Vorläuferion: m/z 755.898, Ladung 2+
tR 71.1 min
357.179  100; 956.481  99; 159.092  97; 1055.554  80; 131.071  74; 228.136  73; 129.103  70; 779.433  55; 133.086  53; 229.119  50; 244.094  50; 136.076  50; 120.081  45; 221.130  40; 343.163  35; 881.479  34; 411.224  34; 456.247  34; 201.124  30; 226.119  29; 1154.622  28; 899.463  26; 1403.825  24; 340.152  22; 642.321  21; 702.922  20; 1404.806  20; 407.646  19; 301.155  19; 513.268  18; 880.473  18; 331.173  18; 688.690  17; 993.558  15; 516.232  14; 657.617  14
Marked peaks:
120.08,immonium F
129.10,y1-H2O
228.14,b2
340.15,b3-NH3
343.16,int NEV
357.18,b3
456.25,b4
642.32,y5
899.46,y8
956.48,y9
1055.55,y10
1154.62,y11
First choice: INEVVGSGINSFFK, very likely
Modifications: none
Elemental formula: C69H107N17O21
Cleavages seen: 6 of 13
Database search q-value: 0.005
Organism: Plasmodium falciparum

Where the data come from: The sample derives from Plasmodium falciparum 3D7. Experimental condition: strain: 3D7. Peptides were generated by digestion with trypsin. The instrument was Q Exactive HF-X, and the fragmentation method was HCD.